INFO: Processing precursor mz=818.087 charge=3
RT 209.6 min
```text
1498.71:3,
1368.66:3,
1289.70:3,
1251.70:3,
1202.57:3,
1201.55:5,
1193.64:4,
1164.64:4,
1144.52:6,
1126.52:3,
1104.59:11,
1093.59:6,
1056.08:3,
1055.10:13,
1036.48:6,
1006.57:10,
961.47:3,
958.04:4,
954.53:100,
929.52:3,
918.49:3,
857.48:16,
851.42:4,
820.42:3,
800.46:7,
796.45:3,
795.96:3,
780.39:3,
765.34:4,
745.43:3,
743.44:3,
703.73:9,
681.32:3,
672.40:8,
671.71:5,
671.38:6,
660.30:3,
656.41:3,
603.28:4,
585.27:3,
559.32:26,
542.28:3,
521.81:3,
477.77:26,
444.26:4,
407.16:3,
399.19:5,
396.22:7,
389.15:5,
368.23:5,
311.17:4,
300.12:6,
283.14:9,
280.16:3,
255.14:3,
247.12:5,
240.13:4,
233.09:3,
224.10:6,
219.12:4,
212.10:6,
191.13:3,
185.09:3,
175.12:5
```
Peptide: MTSSPVGPGTASAGPSLPGGALPTSVR
ID confidence: 99%
Modified residues: none | Calculated mass: 2451.2428 Da | Intensity explained: 60% | Bonds covered: 13 of 26 | Protein's organism: Homo sapiens | Neutral mass: 2451.239 Da
Ions assigned:
175.12  y1
185.09  internal SP
212.10  internal GPG
233.09  b2
280.16  y5++
283.14  internal PGGA
311.17  internal VGPG
389.15  b4-H2O
396.22  internal PGGAL
407.16  b4
444.26  y4-H2O
477.77  y10++
559.32  y5
585.27  b6-H2O
603.28  b6
660.30  b7
672.40  y6
743.44  y7
800.46  y8
857.48  y9
954.53  y10
1126.52  b13-H2O
1144.52  b13
1201.55  b14
1251.70  y13
1498.71  b17

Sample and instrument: The sample originates from Homo sapiens. Sample conditions: strain: K562; treatment: none (nuclear proteome); extract: nuclear extract, FASP digest; method: label-free, SAX fractionation; fraction: SAX pH 11. Proteins were subjected to digestion with trypsin. The peptide ions were fragmented by HCD.